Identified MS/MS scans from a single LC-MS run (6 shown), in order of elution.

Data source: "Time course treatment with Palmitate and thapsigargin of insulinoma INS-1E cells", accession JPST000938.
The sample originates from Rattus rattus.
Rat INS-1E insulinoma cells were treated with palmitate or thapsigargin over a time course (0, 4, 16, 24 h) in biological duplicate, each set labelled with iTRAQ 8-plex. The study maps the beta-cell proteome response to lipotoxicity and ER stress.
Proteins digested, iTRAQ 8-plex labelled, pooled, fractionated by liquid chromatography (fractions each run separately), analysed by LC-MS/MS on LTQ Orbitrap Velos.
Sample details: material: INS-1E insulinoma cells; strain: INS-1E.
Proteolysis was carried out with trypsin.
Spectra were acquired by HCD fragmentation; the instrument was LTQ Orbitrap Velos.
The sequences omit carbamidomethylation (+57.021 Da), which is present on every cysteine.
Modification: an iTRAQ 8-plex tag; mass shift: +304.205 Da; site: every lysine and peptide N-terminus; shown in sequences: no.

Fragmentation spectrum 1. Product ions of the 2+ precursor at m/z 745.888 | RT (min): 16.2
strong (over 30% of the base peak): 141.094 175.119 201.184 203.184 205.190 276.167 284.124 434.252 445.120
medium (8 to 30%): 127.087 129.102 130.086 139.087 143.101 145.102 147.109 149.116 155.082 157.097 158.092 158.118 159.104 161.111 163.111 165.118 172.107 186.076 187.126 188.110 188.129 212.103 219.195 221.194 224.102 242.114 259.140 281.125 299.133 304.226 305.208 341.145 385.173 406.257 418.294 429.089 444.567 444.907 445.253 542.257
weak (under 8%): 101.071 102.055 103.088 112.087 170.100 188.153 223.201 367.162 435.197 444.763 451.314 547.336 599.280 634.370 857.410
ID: ELSPGSGPGETR
Estimated confidence: 90%
Formula: C55[13C]7H103N18[15N]O23 | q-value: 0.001 | Measured neutral mass: 1489.761 Da
What each peak is:
102.055,immonium E
112.087,immonium R-17
158.092,y1-17
175.119,y1
259.140,y2-17
276.167,y2
305.208,whole tag
406.257,a1
434.252,b1
542.257,y5-17
547.336,b2
599.280,y6-17
634.370,b3
857.410,y9

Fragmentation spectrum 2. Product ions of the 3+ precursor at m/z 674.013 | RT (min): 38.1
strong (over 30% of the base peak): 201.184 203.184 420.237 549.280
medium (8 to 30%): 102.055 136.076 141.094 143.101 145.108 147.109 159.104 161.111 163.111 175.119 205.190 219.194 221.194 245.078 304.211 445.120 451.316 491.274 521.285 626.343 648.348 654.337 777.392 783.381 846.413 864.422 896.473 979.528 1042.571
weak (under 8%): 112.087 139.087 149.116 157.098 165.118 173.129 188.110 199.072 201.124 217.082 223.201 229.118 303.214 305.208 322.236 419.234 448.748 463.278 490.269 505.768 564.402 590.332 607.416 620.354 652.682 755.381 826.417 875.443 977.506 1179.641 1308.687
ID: DEVESLM(ox)CEKR
Estimated confidence: 99%
Formula: C69[13C]14H142N22[15N]2O29S2 | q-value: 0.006 | Measured neutral mass: 2019.017 Da
What each peak is:
102.055,immonium E
112.087,immonium R-17
175.119,y1
304.211,y2(2+)
305.208,whole tag
420.237,b1
448.748,y4(2+)
521.285,a2
549.280,b2
607.416,y2
620.354,a3
648.348,b3
652.682,prec-64(3+)
777.392,b4
846.413,b5-18
864.422,b5
977.506,b6
979.528,y5-64
1179.641,y7-64
1308.687,y8-64

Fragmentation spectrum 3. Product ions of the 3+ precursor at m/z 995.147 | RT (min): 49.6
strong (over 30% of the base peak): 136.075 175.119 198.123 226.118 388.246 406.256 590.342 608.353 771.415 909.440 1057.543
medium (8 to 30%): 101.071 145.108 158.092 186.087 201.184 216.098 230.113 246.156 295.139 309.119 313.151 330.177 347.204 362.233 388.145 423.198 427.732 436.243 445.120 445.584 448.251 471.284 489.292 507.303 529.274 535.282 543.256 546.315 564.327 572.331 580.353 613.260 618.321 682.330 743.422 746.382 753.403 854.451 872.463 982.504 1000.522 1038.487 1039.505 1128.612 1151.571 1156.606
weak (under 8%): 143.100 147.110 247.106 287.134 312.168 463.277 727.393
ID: TTTYTQGVPQSQGDLEYQM(ox)STTAR
Estimated confidence: 99%
Formula: C118[13C]7H199N34[15N]O47S | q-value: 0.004 | Measured neutral mass: 2982.419 Da
What each peak is:
101.071,immonium Q
136.075,immonium Y
158.092,y1-17
175.119,y1
186.087,internal QG
198.123,internal PQ-28
216.098,internal QS
226.118,internal PQ
230.113,internal TQ
246.156,y2
287.134,internal TQG
295.139,internal PQS-18
313.151,internal PQS
330.177,y3-17
347.204,y3
388.145,internal SQGD
406.256,b1
448.251,y4
489.292,b2-18
507.303,b2
535.282,y5
580.353,a3
590.342,b3-18
608.353,b3
613.260,internal PQSQGD
618.321,y6-64
743.422,a4
746.382,y7-64
753.403,b4-18
771.415,b4
854.451,b5-18
872.463,b5
909.440,y8-64
982.504,b6-18
1000.522,b6
1038.487,y9-64
1039.505,y9-64 iso1
1057.543,b7
1128.612,a8
1151.571,y10-64
1156.606,b8

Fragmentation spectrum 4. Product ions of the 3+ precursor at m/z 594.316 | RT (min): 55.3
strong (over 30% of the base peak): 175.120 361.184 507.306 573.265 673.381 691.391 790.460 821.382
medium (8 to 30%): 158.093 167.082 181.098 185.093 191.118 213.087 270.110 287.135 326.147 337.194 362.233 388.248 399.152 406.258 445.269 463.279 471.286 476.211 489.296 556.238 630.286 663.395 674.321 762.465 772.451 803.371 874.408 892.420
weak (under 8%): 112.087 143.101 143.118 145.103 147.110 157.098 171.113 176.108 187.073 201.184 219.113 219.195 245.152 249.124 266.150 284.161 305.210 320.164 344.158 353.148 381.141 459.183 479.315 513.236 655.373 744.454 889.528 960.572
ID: TTPSVVAFTPDGER
Estimated confidence: 99%
Formula: C71[13C]7H125N20[15N]O26 | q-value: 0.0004 | Measured neutral mass: 1779.926 Da
What each peak is:
112.087,immonium R-17
143.118,internal VA-28
157.098,internal PS-28
158.093,y1-17
167.082,internal PS-18
171.113,internal VA
175.120,y1
181.098,y3(2+)
185.093,internal PS
187.073,internal GE
191.118,internal AF-28
213.087,internal PD
219.113,internal AF
249.124,internal FT
266.150,internal PSV-18
270.110,internal PDG
284.161,internal PSV
287.135,y5(2+)
305.210,whole tag
320.164,internal AFT
344.158,y3-17
361.184,y3
399.152,internal PDGE
406.258,b1
459.183,y4-17
476.211,y4
479.315,a2
489.296,b2-18
507.306,b2
556.238,y5-17
573.265,y5
663.395,a4
673.381,b4-18
674.321,y6
691.391,b4
762.465,a5
772.451,b5-18
790.460,b5
803.371,y7-18
821.382,y7
874.408,y8-18
889.528,b6
892.420,y8
960.572,b7

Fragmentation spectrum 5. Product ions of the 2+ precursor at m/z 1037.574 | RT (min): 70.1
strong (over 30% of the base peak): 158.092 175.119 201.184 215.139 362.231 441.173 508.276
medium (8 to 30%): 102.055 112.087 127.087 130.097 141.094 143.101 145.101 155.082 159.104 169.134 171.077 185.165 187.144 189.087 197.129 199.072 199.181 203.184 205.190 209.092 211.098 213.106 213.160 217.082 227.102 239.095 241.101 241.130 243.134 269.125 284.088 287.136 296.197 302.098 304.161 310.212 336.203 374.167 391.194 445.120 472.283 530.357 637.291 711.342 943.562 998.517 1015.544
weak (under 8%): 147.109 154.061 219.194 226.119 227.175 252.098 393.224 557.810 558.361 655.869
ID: GPVREGDVLTLLESER
Estimated confidence: 90%
Formula: C82[13C]7H152N25[15N]O30 | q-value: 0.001 | Measured neutral mass: 2073.133 Da
What each peak is:
102.055,immonium E
112.087,immonium R-17
158.092,y1-17
175.119,y1
284.088,internal EGD-18
287.136,y2-17
302.098,internal EGD
304.161,y2
362.231,b1
374.167,y3-17
391.194,y3
530.357,a3
557.810,b8(2+)
558.361,b3
655.869,b10-18(2+)
998.517,b7-17
1015.544,b7

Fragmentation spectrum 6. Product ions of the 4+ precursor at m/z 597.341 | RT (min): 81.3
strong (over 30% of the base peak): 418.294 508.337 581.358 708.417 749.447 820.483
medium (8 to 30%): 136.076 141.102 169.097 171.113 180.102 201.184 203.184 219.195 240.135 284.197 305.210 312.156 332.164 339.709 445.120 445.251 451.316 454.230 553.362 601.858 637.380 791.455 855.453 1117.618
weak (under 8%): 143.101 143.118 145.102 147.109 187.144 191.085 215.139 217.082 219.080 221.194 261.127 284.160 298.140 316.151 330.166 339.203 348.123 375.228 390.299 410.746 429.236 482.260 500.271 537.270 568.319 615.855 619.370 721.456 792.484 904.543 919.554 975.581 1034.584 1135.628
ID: LYPAAVDTIVAIM(ox)AEGK
Estimated confidence: 99%
Formula: C94[13C]14H180N24[15N]2O31S | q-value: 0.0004 | Measured neutral mass: 2385.335 Da
What each peak is:
136.076,immonium Y
141.102,internal PA-28
143.118,internal AV-28
169.097,internal PA
171.113,internal AV
187.144,internal TI-28
191.085,internal M(ox)A-28
215.139,internal TI
217.082,internal DT
219.080,internal M(ox)A
240.135,internal PAA
261.127,internal YP
284.197,internal IVA
298.140,internal VDT-18
305.210,whole tag
312.156,internal DTI-18
316.151,internal VDT
330.166,internal DTI
332.164,internal YPA
339.203,internal PAAV
348.123,internal M(ox)AE
390.299,a1
418.294,b1
429.236,internal VDTI
451.316,y1
454.230,internal PAAVD
508.337,y2
553.362,a2
581.358,b2
619.370,y3-18
637.380,y3
708.417,y4
721.456,a4
749.447,b4
791.455,y5-64
792.484,a5
820.483,b5
855.453,y5
904.543,y6-64
919.554,b6
975.581,y7-64
1034.584,b7
1117.618,b8-18
1135.628,b8